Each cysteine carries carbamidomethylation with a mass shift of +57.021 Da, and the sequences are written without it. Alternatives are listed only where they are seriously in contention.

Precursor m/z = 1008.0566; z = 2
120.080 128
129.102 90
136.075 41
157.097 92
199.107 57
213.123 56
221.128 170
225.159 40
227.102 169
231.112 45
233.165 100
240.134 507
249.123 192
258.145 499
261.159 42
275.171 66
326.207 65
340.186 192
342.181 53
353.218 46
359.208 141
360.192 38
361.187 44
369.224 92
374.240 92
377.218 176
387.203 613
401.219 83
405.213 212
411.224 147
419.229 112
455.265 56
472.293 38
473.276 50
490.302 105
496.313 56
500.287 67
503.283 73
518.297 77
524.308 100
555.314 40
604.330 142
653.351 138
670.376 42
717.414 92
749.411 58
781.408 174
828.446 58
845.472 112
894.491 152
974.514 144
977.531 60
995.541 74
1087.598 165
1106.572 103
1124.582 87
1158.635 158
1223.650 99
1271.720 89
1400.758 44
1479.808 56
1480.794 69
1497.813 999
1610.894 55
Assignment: GVTFIPELALEQLTEVQK
Confidence: 99%
Competing matches: -
Chemical formula: C92H151N21O29 | Precursor mass error: -0.0 ppm | Explained intensity: 78% | Cleavages seen: 15 of 17 | Precursor neutral mass: 2014.099 Da
Labelled peaks:
120.080 128 immonium F
129.102 90 a2
136.075 41 ?
157.097 92 b2
199.107 57 internal PE-CO
213.123 56 ?
221.128 170 internal TF-CO
225.159 40 ?
227.102 169 internal PE
231.112 45 internal TF-H2O
233.165 100 internal FI-CO
240.134 507 b3-H2O
249.123 192 internal TF
258.145 499 b3
261.159 42 internal FI
275.171 66 y2
326.207 65 ?
340.186 192 internal IPE
342.181 53 ?
353.218 46 ?
359.208 141 ?
360.192 38 ?
361.187 44 ?
369.224 92 ?
374.240 92 y3
377.218 176 a4
387.203 613 b4-H2O
401.219 83 ?
405.213 212 b4
411.224 147 internal PELA
419.229 112 ?
455.265 56 ?
472.293 38 ?
473.276 50 ?
490.302 105 a5
496.313 56 ?
500.287 67 b5-H2O
503.283 73 y4
518.297 77 b5
524.308 100 internal PELAL
555.314 40 ?
604.330 142 y5
653.351 138 internal PELALE
670.376 42 ?
717.414 92 y6
749.411 58 y13++
781.408 174 ?
828.446 58 y7-NH3
845.472 112 y7
894.491 152 ?
974.514 144 y8
977.531 60 ?
995.541 74 ?
1087.598 165 y9
1106.572 103 ?
1124.582 87 ?
1158.635 158 y10
1223.650 99 ?
1271.720 89 y11
1400.758 44 y12
1479.808 56 y13-H2O
1480.794 69 y13-NH3
1497.813 999 y13
1610.894 55 y14

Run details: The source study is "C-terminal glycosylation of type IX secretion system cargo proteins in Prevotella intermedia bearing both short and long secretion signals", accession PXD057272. Organism of origin: Prevotella intermedia ATCC 25611 = DSM 20706. The sample: strain: ATCC 25611; medium: brain-heart infusion and tryptic soy broth with hemin, vitamin K and cysteine; time: 24 h growth. Cleavage enzyme: trypsin. The mass spectrometer was Orbitrap Fusion Lumos.